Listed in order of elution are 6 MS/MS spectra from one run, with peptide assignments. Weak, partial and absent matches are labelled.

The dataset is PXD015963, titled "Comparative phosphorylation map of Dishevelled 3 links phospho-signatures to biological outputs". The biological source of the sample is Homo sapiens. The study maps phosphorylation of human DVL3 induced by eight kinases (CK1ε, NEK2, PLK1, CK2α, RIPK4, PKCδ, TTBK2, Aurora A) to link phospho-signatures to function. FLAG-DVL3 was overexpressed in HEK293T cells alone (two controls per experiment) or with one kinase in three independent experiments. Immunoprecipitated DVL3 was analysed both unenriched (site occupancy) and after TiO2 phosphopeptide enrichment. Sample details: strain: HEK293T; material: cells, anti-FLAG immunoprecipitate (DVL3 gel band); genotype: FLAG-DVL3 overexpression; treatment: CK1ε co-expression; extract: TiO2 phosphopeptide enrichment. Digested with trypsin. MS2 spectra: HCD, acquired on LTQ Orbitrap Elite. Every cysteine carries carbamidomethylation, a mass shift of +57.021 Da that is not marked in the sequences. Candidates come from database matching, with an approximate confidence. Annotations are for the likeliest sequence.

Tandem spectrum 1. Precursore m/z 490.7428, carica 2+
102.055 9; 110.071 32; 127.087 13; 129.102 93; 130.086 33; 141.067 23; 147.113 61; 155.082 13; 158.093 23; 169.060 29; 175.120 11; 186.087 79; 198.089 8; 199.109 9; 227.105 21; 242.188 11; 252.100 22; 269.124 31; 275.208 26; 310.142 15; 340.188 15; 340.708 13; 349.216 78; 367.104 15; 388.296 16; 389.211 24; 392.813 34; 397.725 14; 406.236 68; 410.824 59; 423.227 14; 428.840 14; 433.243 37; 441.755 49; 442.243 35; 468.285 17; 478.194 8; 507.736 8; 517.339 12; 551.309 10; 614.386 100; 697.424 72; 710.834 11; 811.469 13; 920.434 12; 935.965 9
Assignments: 614.386 is y5, 129.102 is y1-H2O, 186.087 is b2, 349.216 is y6-H3PO4²⁺, 697.424 is y6-H3PO4, 406.236 is y7-H3PO4²⁺, 147.113 is y1, 441.755 is parent-H3PO4²⁺, 130.086 is y1-NH3, 269.124 is b3-H3PO4, 169.060 is b2-NH3, 275.208 is y2, 158.093 is a2, 227.105 is int PE, 468.285 is int PELK, 388.296 is y3, 367.104 is b3, 340.188 is int PEL, 811.469 is y7-H3PO4, 517.339 is y4, 242.188 is int LK, 199.109 is int PE-CO, 102.055 is immonium E
Suggested sequence: ANT[Phospho]PELKK
Certainty: 99%
Could also be: n/a
Modifications: phosphorylation on T3; Elemental formula: C39H70N11O16P; Bonds covered: 6 of 7; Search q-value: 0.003

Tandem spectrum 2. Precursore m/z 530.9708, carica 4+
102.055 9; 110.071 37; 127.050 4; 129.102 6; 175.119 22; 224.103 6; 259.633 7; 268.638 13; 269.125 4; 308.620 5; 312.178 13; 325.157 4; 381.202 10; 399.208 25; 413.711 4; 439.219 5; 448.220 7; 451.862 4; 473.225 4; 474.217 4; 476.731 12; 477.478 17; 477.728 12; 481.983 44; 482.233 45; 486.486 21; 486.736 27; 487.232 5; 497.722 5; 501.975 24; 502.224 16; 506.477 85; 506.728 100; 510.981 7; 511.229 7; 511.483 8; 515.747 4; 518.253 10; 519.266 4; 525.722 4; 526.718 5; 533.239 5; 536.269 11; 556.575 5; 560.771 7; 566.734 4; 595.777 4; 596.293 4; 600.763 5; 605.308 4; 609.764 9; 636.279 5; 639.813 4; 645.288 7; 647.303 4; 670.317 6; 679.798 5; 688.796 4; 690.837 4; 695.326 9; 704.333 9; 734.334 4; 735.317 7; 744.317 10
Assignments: 506.728 is parent-H3PO4⁴⁺ M+1, 506.477 is parent-H3PO4⁴⁺, 110.071 is immonium H, 399.208 is y3, 175.119 is y1, 312.178 is y2, 268.638 is y4²⁺, 476.731 is b9-H3PO4²⁺, 536.269 is y4, 381.202 is y3-H2O, 518.253 is y4-H2O, 744.317 is b14-H3PO4²⁺, 102.055 is a1, 609.764 is b11²⁺, 259.633 is y4-H2O²⁺, 560.771 is b11-H3PO4²⁺, 645.288 is b12²⁺, 448.220 is b8-H3PO4²⁺, 670.317 is b6, 679.798 is b13-H3PO4²⁺, 487.232 is y9-H3PO4²⁺, 526.718 is parent-NH3⁴⁺, 636.279 is b12-H2O²⁺, 600.763 is b11-H2O²⁺, 413.711 is b7²⁺, 525.722 is b9²⁺, 515.747 is y10-H3PO4²⁺, 734.334 is y6-H3PO4, 596.293 is b12-H3PO4²⁺, 269.125 is b2-NH3, 647.303 is y5-H2O
Suggested sequence: ERAPSERS[Phospho]GPAAS[Phospho]EHSHR
Certainty: 50%
Could also be: ERAPSERS[Phospho]GPAASEHS[Phospho]HR (35%); ERAPS[Phospho]ERSGPAAS[Phospho]EHSHR (5%)

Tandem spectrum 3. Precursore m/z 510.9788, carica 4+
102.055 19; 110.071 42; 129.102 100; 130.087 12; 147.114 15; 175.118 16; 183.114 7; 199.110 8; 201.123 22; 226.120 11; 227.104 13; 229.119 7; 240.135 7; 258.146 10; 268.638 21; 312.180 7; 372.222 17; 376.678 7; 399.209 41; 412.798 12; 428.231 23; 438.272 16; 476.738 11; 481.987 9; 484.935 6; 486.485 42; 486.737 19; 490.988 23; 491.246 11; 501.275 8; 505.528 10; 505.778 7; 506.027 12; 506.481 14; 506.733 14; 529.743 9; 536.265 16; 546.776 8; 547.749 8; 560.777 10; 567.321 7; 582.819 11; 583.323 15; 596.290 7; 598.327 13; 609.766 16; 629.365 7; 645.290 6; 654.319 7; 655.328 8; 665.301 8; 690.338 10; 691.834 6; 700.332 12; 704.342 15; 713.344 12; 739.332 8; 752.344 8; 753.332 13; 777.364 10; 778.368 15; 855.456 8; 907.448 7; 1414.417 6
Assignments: 110.071 is immonium H, 486.485 is parent-H3PO4⁴⁺, 399.209 is y3, 268.638 is y4²⁺, 102.055 is a1, 486.737 is parent-H3PO4⁴⁺ M+1, 175.118 is y1, 609.766 is b11²⁺, 536.265 is y4, 704.342 is b14-H3PO4²⁺, 506.481 is parent-H2O⁴⁺, 506.733 is parent-NH3⁴⁺, 753.332 is b14²⁺, 476.738 is b9-H3PO4²⁺, 226.120 is int GPA, 560.777 is b11-H3PO4²⁺, 665.301 is y5, 752.344 is y6, 240.135 is int PAA, 312.180 is y2, 596.290 is b12-H3PO4²⁺, 376.678 is y6²⁺, 907.448 is y17-H3PO4²⁺, 645.290 is b12²⁺
Suggested sequence: ERAPS[Phospho]ERSGPAASEHSHR
Certainty: 55%
Could also be: ERAPSERS[Phospho]GPAASEHSHR (45%)

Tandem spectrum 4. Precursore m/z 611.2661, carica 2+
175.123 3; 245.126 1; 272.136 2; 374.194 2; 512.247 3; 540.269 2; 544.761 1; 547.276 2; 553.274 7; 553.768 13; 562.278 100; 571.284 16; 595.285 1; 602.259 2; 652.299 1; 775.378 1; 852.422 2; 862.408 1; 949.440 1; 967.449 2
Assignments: 562.278 is parent-H3PO4²⁺, 512.247 is y4, 967.449 is y9-H3PO4, 852.422 is y8-H3PO4, 272.136 is b2, 602.259 is parent-H2O²⁺, 775.378 is b7-H3PO4, 949.440 is b9-H3PO4, 245.126 is y2-NH3, 862.408 is b8-H3PO4, 652.299 is y6-H3PO4, 595.285 is y5-H3PO4
Suggested sequence: RDSLGT[Phospho]YSSR
Certainty: 80%
Could also be: RDS[Phospho]LGTYSSR (15%)

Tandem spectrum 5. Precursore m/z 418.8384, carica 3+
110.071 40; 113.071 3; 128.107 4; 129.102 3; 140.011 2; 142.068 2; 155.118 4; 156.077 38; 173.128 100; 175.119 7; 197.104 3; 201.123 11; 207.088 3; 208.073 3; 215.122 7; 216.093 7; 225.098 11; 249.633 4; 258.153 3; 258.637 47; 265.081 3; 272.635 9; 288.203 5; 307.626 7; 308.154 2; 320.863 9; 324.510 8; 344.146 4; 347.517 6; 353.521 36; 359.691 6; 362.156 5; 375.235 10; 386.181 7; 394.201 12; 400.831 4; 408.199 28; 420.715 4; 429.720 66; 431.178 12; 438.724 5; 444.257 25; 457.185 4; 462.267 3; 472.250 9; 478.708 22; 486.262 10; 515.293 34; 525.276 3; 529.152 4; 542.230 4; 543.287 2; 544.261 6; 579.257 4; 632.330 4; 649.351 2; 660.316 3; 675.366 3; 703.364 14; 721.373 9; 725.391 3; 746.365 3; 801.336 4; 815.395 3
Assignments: 110.071 is immonium H, 515.293 is y5-H3PO4, 444.257 is y4-H3PO4, 431.178 is b4-H3PO4, 225.098 is b2, 375.235 is y3, 272.635 is b5-H3PO4²⁺, 175.119 is y1, 386.181 is parent-H3PO4³⁺, 216.093 is b4-H3PO4²⁺, 544.261 is b5-H3PO4, 288.203 is y2, 362.156 is b3, 344.146 is b3-H2O, 542.230 is y4, 529.152 is b4, 265.081 is b4²⁺, 207.088 is b2-H2O, 197.104 is a2, 258.153 is y5-H3PO4²⁺, 308.154 is b6-H3PO4²⁺
Suggested sequence: SHHS[Phospho]LAS[Phospho]SLR
Certainty: 95%
Could also be: n/a
Modifications: phosphorylation on S4 and phosphorylation on S7; Elemental formula: C45H77N17O21P2; Bonds covered: 7 of 9; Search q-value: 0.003

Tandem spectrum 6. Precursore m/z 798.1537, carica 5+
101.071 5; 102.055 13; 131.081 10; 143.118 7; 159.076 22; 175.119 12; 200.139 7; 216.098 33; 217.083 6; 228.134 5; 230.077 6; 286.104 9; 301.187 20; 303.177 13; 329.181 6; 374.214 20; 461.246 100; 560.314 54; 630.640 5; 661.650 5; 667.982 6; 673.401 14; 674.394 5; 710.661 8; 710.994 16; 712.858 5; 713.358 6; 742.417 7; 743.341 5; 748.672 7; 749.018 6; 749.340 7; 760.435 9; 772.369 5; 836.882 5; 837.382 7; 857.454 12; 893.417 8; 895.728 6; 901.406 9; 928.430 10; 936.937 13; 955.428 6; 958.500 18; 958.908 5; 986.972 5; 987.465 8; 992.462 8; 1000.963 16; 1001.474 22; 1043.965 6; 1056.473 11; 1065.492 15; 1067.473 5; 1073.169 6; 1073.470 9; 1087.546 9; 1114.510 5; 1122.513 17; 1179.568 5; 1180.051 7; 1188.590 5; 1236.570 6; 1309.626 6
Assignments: 461.246 is y4, 560.314 is y5, 216.098 is b3, 159.076 is b2, 374.214 is y3, 301.187 is a4, 958.500 is y9-H3PO4, 1122.513 is b23²⁺, 710.994 is b22³⁺ M+1, 1000.963 is b21²⁺, 1065.492 is b22²⁺, 673.401 is y6, 303.177 is y2, 936.937 is b20²⁺, 102.055 is immonium E, 175.119 is y1, 857.454 is y8-H3PO4, 1056.473 is y9, 131.081 is a2, 928.430 is b20-NH3²⁺, 1087.546 is y10-H3PO4, 992.462 is b21-NH3²⁺, 710.661 is b22³⁺, 893.417 is b19²⁺, 748.672 is b23³⁺, 200.139 is int NL-CO, 742.417 is y7-H3PO4, 329.181 is b4, 1236.570 is b25²⁺, 230.077 is int DN, 955.428 is y8, 217.083 is int DT, 1309.626 is b13, 1188.590 is y11-H3PO4, 101.071 is immonium Q, 228.134 is int NL, 772.369 is b15²⁺
Suggested sequence: TGGIGDSRPPSFHPHAGGGSQENLDNDTETDS[Phospho]LVSAQR
Certainty: 85%
Could also be: TGGIGDSRPPSFHPHAGGGSQENLDNDTET[Phospho]DSLVSAQR (15%)
Modifications: phosphorylation on S32; Elemental formula: C160H249N52O66P; Bonds covered: 19 of 37